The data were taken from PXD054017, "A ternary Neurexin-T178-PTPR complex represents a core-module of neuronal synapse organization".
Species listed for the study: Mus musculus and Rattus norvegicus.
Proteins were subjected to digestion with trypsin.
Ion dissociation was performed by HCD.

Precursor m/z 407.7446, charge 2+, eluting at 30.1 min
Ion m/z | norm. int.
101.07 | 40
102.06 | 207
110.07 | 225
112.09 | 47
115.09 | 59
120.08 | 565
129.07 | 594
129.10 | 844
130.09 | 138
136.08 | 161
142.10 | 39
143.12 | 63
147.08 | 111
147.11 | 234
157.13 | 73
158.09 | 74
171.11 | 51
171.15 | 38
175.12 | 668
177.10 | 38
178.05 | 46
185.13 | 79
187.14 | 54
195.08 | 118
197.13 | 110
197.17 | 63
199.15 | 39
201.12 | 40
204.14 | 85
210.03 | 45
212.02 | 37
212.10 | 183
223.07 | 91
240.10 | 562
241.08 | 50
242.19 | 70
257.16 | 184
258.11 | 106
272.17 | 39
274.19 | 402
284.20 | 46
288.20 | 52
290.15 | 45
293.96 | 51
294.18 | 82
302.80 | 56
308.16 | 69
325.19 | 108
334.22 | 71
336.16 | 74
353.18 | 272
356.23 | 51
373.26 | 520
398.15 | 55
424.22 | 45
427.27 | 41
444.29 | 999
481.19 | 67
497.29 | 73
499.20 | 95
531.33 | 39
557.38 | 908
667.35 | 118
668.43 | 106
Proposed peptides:
- EQLLGVR - 0.85
PTMs: none
Elemental formula: C35H63N11O11
Monoisotopic mass: 813.4709 Da
Backbone bonds with an ion: 4 of 6
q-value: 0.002
Measured neutral mass: 813.475 Da
Stretches of unproven order: E1-Q2, L4-G5
Peaks accounted for:
101.07: Imm-Q
102.06: a1
112.09: Imm-R-NH3
143.12: internal LG-CO
158.09: y1-NH3
171.11: internal LG
175.12: y1
240.10: b2-H2O
241.08: b2-NH3
257.16: y2-NH3
258.11: b2
274.19: y2
284.20: internal LLG
353.18: b3-H2O
427.27: y4-NH3
444.29: y4
557.38: y5